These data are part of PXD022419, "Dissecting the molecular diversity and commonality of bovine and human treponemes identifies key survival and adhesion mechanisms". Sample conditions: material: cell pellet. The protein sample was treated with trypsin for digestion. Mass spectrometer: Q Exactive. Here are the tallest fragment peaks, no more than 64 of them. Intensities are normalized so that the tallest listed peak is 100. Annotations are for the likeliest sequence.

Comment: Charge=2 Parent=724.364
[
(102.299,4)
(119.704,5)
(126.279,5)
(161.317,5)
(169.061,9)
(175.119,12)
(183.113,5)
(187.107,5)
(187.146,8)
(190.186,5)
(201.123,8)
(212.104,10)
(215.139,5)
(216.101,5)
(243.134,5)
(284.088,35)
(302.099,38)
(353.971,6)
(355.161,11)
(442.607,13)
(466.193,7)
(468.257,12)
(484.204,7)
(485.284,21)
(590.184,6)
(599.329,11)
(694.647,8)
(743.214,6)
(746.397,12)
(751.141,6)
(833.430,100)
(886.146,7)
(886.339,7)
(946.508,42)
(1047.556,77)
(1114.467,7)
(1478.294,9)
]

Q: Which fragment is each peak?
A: 175.119 (y(1) +R), 485.284 (y(4) +PNV), 599.329 (y(5) +N), 746.397 (y(6) +F), 833.430 (y(7) +S), 946.508 (y(8) +I), 1047.556 (y(9) +T), 302.099 (b(3) +EGD), 468.257 (y(4)-NH3), 169.061 (b(2)-H2O), 284.088 (b(3)-H2O), 484.204 (b(5)-H2O), 183.113 (int. VT-H2O), 187.146 (int. TI-CO), 201.123 (int. VT), 212.104 (int. NP), 215.139 (int. TI)

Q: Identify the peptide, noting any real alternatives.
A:
1. EGDVTISFNPNVR, 99%

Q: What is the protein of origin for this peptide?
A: 2',3'-cyclic-nucleotide 2'-phosphodiesterase/3'-nucleotidase (HMPREF9195_00555, A0AA87TFS9, Treponema medium), residues 476 to 488.

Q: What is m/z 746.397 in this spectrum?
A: The peak at m/z 746.397 belongs to y(6), i.e. the last 6 residues (FNPNVR), charge 1+.

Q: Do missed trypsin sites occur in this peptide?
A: Zero missed sites.